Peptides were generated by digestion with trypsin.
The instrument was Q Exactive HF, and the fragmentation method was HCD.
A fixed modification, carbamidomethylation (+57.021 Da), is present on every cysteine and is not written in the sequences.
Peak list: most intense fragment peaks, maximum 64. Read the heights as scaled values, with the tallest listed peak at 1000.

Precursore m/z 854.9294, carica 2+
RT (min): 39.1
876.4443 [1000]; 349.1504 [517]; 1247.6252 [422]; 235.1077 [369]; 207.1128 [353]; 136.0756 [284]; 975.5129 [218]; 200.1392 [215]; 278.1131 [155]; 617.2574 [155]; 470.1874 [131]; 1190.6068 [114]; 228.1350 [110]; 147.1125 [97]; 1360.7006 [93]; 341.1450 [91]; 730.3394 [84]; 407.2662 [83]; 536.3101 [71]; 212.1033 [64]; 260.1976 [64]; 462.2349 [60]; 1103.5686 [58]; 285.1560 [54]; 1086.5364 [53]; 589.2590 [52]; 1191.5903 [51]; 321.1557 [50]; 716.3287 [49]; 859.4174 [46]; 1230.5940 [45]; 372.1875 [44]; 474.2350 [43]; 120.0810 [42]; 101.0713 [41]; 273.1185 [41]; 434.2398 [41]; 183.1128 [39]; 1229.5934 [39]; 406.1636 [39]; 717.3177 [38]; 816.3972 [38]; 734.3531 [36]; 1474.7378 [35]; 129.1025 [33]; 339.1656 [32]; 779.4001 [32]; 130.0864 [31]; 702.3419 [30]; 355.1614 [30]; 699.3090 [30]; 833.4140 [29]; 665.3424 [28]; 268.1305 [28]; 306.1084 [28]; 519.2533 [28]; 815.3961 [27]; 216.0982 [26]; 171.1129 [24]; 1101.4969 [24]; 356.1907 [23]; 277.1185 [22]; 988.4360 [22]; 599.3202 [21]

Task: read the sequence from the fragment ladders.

The neutral mass calculated from the precursor m/z 854.9294 and charge 2+ is 1707.844 Da.

The y ladder begins at 19.018 (water plus a proton) and is read from the C-terminus:
y1 147.1125: +128.0947 = K
y2 260.1976: +113.0851 = L/I
y3 407.2662: +147.0686 = F
y4 536.3101: +129.0439 = E
y5 665.3424: +129.0323 = E
y6 779.4001: +114.0577 = N
y7 876.4443: +97.0442 = P
y8 975.5129: +99.0686 = V
y9 1103.5686: +128.0557 = Q
y10 1190.6068: +87.0382 = S
y11 1247.6252: +57.0184 = G
y12 1360.7006: +113.0754 = L/I
y13 1474.7378: +114.0372 = N
Last y -> MH+ (whole peptide): 234.11 = a gap that fits A + Y, or F + S, or H + P (order open)

The b-ion series, read from the N-terminus, with a start of 1.007 (one proton):
b2 235.1077: +234.1004 = a gap that fits A + Y, or F + S, or H + P (order open)
b3 349.1504: +114.0427 = N
b4 462.2349: +113.0845 = L/I
b5 519.2533: +57.0184 = G
b7 734.3531: +215.0998 = a gap that fits N + T, or Q + S (order open)
b8 833.4140: +99.0609 = V

So far the sequence reads <234.1004>NLGSQVPNEEFLK, with masses in place of the unread parts. L stands for leucine or isoleucine, which have the same mass.

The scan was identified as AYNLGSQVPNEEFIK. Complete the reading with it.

AY weighs 234.100, for the gap of 234.1004.
The whole peptide comes to 1707.847 Da, against 1707.844 measured.

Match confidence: very high
Fragment annotation: 147.1125 -> y(1), 260.1976 -> y(2), 407.2662 -> y(3), 536.3101 -> y(4), 665.3424 -> y(5), 779.4001 -> y(6), 876.4443 -> y(7), 975.5129 -> y(8), 1103.5686 -> y(9), 1190.6068 -> y(10), 1247.6252 -> y(11), 1360.7006 -> y(12), 1474.7378 -> y(13), 235.1077 -> b(2), 349.1504 -> b(3), 462.2349 -> b(4), 519.2533 -> b(5), 734.3531 -> b(7), 833.4140 -> b(8), 129.1025 -> y(1)-H2O, 130.0864 -> y(1)-NH3, 859.4174 -> y(7)-NH3, 1086.5364 -> y(9)-NH3, 1229.5934 -> y(11)-H2O, 1230.5940 -> y(11)-NH3, 589.2590 -> b(6)-NH3, 716.3287 -> b(7)-H2O, 717.3177 -> b(7)-NH3, 815.3961 -> b(8)-H2O, 816.3972 -> b(8)-NH3, 207.1128 -> a(2), 321.1557 -> a(3), 434.2398 -> a(4), 171.1129 -> internal LG, 200.1392 -> internal NL-CO, 212.1033 -> internal PN, 216.0982 -> internal SQ, 228.1350 -> internal NL, 273.1185 -> internal GSQ, 277.1185 -> internal EF, 278.1131 -> internal YN, 285.1560 -> internal NLG, 341.1450 -> internal PNE, 372.1875 -> internal NLGS, 406.1636 -> internal EEF, 470.1874 -> internal PNEE, 617.2574 -> internal PNEEF, 730.3394 -> internal PNEEFI, 101.0713 -> imm(Q), 120.0810 -> imm(F), 136.0756 -> imm(Y)